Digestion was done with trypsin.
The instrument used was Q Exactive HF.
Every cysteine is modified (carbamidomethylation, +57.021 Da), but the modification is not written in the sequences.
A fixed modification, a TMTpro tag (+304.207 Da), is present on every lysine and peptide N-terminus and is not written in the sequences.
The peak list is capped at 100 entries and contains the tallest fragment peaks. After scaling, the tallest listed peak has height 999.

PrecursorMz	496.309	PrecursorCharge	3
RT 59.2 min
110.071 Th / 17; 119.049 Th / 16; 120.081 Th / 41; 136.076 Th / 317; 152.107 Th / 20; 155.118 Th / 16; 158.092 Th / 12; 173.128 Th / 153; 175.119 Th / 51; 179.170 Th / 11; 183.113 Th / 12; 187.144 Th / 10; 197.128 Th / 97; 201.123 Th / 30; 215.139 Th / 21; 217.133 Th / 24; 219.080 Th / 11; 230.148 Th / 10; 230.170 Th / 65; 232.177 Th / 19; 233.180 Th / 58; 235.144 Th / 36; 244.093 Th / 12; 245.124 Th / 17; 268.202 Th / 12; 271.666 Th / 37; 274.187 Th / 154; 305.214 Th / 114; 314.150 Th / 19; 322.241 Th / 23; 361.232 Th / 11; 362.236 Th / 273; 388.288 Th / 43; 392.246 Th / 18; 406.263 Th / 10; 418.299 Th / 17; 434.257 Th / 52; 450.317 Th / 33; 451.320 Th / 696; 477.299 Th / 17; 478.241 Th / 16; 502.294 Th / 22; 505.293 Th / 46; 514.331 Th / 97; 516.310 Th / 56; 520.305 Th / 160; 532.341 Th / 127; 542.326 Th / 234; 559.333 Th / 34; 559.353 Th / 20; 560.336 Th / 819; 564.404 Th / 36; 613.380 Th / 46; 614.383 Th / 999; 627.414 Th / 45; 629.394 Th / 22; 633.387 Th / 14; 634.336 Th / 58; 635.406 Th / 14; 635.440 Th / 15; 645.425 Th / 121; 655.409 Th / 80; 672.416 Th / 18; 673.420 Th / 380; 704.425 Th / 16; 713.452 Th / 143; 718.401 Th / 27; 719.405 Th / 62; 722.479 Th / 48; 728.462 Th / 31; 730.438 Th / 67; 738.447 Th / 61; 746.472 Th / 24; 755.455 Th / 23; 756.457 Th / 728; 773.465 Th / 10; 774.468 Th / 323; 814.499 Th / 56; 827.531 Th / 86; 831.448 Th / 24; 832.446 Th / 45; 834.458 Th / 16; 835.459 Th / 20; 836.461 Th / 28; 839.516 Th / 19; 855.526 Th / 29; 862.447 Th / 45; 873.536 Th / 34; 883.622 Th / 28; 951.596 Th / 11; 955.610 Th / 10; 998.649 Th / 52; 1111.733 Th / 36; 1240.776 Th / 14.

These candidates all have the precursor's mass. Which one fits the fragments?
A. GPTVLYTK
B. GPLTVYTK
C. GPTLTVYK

Selected: C, GPTLTVYK. Counting the matched b and y ions gives 3 for A, 4 for B and 9 for C.

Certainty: confident
Ions assigned: imm. Y at 136.076; int TV-CO at 173.128; int TV-H2O at 183.113; int TL-CO at 187.144; int TL-H2O at 197.128; int TV at 201.123; int TL at 215.139; cleaved tag at 305.214; b1 at 362.236; y1 at 451.320; a3 at 532.341; b3-H2O at 542.326; b3 at 560.336; y2 at 614.383; a4 at 645.425; b4-H2O at 655.409; b4 at 673.420; y3 at 713.452; a5 at 746.472; b5-H2O at 756.457; b5 at 774.468; y4 at 814.499; b6-H2O at 855.526; b6 at 873.536